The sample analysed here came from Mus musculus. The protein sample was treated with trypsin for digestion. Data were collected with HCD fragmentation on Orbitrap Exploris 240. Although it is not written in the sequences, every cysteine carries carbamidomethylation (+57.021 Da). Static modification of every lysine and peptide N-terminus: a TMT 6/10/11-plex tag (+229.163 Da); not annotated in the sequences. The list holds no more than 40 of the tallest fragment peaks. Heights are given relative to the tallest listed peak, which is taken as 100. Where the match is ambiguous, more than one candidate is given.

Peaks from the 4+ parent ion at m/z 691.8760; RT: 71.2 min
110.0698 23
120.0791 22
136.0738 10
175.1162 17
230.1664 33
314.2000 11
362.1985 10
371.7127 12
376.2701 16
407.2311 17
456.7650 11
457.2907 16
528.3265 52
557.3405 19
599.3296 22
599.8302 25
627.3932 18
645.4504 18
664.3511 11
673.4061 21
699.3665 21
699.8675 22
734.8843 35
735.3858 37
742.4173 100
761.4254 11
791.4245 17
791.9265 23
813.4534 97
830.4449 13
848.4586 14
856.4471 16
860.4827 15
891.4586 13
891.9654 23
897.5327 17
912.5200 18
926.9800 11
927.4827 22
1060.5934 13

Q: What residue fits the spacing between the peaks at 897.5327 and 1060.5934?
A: Spacing 163.0607 -> tyrosine (Y), residue mass 163.0633.

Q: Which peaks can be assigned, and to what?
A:
175.1162: y1
645.4504: y3
897.5327: y5
1060.5934: y6
599.3296: y7^2
699.3665: y9^2
734.8843: y10^2
791.4245: y11^2
891.4586: y13^2
926.9800: y14^2
457.2907: b2
528.3265: b3
627.3932: b4
742.4173: b5
813.4534: b6
912.5200: b7
110.0698: imm H
136.0738: imm Y
230.1664: cleaved tag
599.8302: y7^2 iso1
699.8675: y9^2 iso1
735.3858: y10^2 iso1
791.9265: y11^2 iso1
891.9654: y13^2 iso1
927.4827: y14^2 iso1

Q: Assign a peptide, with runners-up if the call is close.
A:
- VQAVDAVAAELAAEHYHDIKR (99%)

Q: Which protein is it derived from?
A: Spectrin beta chain (Sptbn2, Q68FG2), residues 481 to 501.

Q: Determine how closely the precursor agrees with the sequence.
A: Calculation gives m/z 691.8841, hence an error of -11.7 ppm.

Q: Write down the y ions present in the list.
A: y1, y3, y5, y6, y7, y9, y10, y11, y13 and y14.